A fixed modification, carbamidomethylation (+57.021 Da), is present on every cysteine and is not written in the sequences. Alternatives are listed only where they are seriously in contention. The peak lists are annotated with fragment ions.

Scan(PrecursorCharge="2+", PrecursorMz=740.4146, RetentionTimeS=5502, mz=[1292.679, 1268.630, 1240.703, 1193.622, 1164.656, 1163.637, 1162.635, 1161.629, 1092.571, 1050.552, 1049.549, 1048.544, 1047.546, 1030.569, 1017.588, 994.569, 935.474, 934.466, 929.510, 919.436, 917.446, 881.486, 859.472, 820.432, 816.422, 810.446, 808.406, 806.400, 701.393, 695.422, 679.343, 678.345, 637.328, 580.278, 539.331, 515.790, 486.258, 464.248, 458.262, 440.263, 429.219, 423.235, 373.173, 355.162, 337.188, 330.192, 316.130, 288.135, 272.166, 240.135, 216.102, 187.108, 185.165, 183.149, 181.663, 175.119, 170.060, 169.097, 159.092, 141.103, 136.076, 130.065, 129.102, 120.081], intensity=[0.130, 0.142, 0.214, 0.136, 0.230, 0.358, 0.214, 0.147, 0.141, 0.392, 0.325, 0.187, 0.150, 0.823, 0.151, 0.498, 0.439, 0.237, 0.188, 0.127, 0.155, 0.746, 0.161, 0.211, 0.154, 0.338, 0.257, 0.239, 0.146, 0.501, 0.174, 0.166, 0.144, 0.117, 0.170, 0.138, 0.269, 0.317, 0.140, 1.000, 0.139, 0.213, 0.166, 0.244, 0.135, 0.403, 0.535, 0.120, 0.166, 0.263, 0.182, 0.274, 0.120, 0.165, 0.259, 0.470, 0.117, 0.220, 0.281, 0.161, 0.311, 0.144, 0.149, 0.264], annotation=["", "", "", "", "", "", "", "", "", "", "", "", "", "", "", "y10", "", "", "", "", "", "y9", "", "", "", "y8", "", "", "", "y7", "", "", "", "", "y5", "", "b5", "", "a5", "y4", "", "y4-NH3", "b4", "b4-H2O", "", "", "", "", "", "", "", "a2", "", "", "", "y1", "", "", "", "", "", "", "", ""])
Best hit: DVTGLIADGVVPPAR
Reliability: 99%
Chemical formula: C65H110N18O21
Calculated monoisotopic mass: 1478.8093 Da
Mass error: +3.6 ppm
Share of listed intensity explained: 31%
Bonds covered: 8 of 14
Measured neutral mass: 1478.815 Da
Residues whose order the peaks leave open: D1-G4, G9-V10, P12-A14

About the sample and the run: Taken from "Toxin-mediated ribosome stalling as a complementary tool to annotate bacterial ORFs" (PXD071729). The sample was prepared from Mycobacterium tuberculosis H37Rv. Proteolysis was carried out with trypsin. Mass spectrometer: Orbitrap Eclipse.